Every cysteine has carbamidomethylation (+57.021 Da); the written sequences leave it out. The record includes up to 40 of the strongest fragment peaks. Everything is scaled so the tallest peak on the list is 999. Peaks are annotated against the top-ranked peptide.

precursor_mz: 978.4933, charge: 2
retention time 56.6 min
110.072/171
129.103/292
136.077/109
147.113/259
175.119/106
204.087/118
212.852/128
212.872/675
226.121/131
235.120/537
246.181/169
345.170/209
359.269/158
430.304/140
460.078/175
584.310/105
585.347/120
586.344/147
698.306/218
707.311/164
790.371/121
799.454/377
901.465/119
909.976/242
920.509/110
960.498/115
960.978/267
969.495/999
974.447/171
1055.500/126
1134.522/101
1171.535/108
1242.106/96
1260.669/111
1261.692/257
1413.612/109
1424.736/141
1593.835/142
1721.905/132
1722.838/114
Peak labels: 147.113 [y1 +K] | 246.181 [y2 +V] | 359.269 [y3 +L] | 430.304 [y4 +A] | 1593.835 [y14] | 1721.905 [y15 +Q] | 909.976 [y16(2+) +P] | 235.120 [b2 +HP] | 1055.500 [b9] | 1413.612 [b12 +END] | 707.311 [b12(2+)] | 129.103 [y1-18] | 901.465 [y16-17(2+)] | 345.170 [b3-18] | 698.306 [b12-18(2+)] | 790.371 [b14-18(2+)] | 969.495 [precursor-18(2+)] | 226.121 [int. PQ] | 110.072 [imm H] | 136.077 [imm Y]
Suggested sequence: HPQYNSNTIENDIALVK
P(correct): 0.99
PTMs: none
Molecular formula: C85H134N24O29
Calculated mass: 1954.9749 Da
Precursor error: -1.4 ppm
Matched intensity: 56%
Backbone bonds with an ion: 9 of 16
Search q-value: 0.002
Protein match: chymotrypsin (ctrb.3, Q561U4)
Residues: 111-127
Species: Danio rerio
Neutral mass: 1954.972 Da
Cleavage: one end was not made by the enzyme
Order taken from the database: Y4-I9, E10-D12

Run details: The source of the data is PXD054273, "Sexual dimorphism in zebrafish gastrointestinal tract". The sample was sourced from Danio rerio. Recorded for this sample: material: gastrointestinal tract. Cleavage enzyme: trypsin. Acquisition details: instrument Q Exactive HF, fragmentation HCD.